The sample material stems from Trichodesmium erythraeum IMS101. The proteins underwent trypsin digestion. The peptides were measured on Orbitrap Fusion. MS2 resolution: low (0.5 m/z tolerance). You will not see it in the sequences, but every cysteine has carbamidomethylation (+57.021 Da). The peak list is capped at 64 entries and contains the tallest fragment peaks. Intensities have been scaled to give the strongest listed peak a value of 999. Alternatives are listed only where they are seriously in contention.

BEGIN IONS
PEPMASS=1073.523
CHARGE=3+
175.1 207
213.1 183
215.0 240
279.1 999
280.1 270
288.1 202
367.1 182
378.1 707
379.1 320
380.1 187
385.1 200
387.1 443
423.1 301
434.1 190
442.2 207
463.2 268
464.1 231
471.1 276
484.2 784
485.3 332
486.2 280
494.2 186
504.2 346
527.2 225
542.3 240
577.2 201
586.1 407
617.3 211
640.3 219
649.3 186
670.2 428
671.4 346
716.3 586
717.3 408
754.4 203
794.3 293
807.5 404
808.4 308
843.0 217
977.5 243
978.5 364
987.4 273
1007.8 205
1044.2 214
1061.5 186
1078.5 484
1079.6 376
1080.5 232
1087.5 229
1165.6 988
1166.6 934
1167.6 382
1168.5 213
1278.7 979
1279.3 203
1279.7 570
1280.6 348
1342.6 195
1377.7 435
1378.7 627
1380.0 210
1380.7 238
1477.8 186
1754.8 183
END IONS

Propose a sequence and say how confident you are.
YDVITDGETYSGYDYVVISTGLHGEPVIR (near certain, 99%)

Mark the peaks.
y1 (175.1), y2 (288.1), y3 (387.1), y4 (484.2), y6 (670.2), y7 (807.5), y9 (977.5), y10 (1078.5), y11 (1165.6), y12 (1278.7), y13 (1377.7), y16 (1754.8), b2 (279.1), b3 (378.1), y10-17 (1061.5), a4 (463.2), y17(3+) or y12(2+) (640.3), y4 13C (485.3), y10 13C (1079.6)

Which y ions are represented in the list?
y1, y2, y3, y4, y6, y7, y9, y10, y11, y12, y13 and y16.

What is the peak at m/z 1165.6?
mz=1165.6; ion=y11; description=the last 11 residues (STGLHGEPVIR), charge 1+